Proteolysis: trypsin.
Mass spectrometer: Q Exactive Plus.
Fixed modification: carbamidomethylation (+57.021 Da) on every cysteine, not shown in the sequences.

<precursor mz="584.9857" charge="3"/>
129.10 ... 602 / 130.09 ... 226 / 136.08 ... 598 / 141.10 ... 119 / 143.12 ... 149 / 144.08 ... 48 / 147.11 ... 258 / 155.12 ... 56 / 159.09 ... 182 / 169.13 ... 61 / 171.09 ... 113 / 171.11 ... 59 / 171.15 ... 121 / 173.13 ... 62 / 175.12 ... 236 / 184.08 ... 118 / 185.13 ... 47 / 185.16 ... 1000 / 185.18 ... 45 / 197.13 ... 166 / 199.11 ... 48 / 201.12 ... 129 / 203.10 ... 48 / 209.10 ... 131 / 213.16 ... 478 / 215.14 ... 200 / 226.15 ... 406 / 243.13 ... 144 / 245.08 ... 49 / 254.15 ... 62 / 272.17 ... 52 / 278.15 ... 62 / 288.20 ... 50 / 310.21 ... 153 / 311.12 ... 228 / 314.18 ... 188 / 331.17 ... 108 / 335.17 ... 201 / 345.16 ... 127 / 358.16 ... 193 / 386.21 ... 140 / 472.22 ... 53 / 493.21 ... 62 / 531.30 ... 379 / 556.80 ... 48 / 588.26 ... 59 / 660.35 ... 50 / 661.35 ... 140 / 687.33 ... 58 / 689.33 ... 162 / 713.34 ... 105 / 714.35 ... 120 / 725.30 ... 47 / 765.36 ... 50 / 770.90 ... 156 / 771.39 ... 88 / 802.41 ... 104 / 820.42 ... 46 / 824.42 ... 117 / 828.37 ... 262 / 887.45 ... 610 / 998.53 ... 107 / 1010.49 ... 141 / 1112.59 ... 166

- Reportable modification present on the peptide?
  No, none to report.

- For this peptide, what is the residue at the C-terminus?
  That is lysine (K).

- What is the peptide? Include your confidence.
  * LVIEDAPKPCVPVGMK (0.99)

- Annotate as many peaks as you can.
  y1 = 147.11, y2 = 278.15, y3 = 335.17, y5 = 531.30, y8 = 887.45, y10 = 1112.59, y10++ = 556.80, y13++ = 714.35, y14++ = 770.90, y15++ = 820.42, b2 = 213.16, b12++ = 660.35, y1-H2O = 129.10, y1-NH3 = 130.09, y9-NH3 = 998.53, a2 = 185.16, int PVG = 254.15, int IED = 358.16

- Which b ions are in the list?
  b2 and b12.

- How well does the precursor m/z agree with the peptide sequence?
  With a calculated m/z of 584.9844, the error comes to +2.2 ppm.

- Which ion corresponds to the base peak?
  Peak m/z 185.16 -> a2: the first 2 residues (LV), charge 1+, minus CO.